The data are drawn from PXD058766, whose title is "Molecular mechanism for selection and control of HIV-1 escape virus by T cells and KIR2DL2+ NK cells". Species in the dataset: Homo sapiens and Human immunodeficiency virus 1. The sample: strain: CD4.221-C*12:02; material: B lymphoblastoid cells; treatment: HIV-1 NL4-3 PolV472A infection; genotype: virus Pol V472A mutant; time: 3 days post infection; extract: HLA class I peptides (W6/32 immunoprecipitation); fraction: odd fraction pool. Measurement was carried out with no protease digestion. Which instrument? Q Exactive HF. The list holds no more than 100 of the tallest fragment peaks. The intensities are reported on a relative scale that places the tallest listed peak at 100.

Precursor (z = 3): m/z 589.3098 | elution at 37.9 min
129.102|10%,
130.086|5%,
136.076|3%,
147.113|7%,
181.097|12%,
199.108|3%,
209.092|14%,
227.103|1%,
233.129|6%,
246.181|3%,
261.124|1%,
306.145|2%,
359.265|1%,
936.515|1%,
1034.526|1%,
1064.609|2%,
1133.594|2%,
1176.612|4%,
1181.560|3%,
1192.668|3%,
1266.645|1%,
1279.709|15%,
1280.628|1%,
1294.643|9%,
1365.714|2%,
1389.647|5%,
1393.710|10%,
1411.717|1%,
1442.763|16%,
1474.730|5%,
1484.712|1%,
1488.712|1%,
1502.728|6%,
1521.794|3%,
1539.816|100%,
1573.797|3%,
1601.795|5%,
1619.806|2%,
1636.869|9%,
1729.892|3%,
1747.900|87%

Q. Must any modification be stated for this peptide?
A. Negative.

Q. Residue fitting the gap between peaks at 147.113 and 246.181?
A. Gap 99.068: valine (V), residue mass 99.068.

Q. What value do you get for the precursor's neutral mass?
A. From (m/z − 1.00728) × 3 we get 1764.908 Da.

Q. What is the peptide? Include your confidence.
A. EPPYSQKRYEEIVK 99%

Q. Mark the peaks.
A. {"129.102": "y1-H2O", "130.086": "y1-NH3", "136.076": "imm. Y", "147.113": "y1", "199.108": "a2", "209.092": "b2-H2O", "227.103": "b2", "233.129": "int PY-CO", "246.181": "y2", "261.124": "int PY", "306.145": "b3-H2O", "359.265": "y3", "936.515": "y7", "1064.609": "y8", "1192.668": "y9", "1279.709": "y10", "1389.647": "b11-H2O", "1442.763": "y11", "1502.728": "b12-H2O", "1521.794": "y12-H2O", "1539.816": "y12", "1601.795": "b13-H2O", "1619.806": "b13", "1636.869": "y13"}